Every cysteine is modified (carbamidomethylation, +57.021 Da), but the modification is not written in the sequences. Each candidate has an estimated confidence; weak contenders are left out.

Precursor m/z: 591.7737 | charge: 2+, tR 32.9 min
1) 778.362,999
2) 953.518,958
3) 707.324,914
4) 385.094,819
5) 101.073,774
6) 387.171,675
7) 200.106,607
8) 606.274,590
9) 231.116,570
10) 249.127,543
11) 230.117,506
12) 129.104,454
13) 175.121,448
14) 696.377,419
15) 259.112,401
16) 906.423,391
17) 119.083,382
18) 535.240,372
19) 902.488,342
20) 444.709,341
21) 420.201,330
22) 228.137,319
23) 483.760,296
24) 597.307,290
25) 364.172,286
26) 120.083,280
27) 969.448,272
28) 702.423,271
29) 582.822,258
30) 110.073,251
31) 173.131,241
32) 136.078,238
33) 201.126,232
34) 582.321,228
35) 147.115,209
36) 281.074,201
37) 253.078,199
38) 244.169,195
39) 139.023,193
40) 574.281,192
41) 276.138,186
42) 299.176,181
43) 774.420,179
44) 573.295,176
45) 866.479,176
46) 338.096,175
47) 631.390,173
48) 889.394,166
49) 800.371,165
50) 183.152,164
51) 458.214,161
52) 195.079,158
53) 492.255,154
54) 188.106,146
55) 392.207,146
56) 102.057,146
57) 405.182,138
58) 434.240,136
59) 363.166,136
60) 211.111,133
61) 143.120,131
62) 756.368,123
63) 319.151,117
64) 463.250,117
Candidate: EFQATADNMR
Probability: 99%
Mods: none
Error: +16.3 ppm
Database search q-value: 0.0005
Labelled peaks: 101.07 (Q immonium) | 102.06 (a1+) | 120.08 (F immonium) | 175.12 (y1+) | 249.13 (a2+) | 259.11 (b2-H2O+) | 387.17 (b3-H2O+) | 405.18 (b3+) | 444.71 (y8-H2O++) | 458.21 (b4-H2O+) | 535.24 (y4+) | 606.27 (y5+) | 707.32 (y6+) | 778.36 (y7+) | 889.39 (y8-NH3+) | 906.42 (y8+)

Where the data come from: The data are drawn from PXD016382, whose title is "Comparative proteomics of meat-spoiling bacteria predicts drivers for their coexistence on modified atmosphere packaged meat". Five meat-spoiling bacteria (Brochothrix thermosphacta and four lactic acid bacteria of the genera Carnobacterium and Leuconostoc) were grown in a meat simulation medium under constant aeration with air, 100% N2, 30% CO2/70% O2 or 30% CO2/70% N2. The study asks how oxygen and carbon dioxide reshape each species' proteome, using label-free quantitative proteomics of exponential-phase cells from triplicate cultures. Recorded for this sample: material: bacterial cells; medium: meat simulation medium; time: exponential growth phase. The sample was digested using trypsin. Run on Q Exactive HF-X, fragmented with HCD.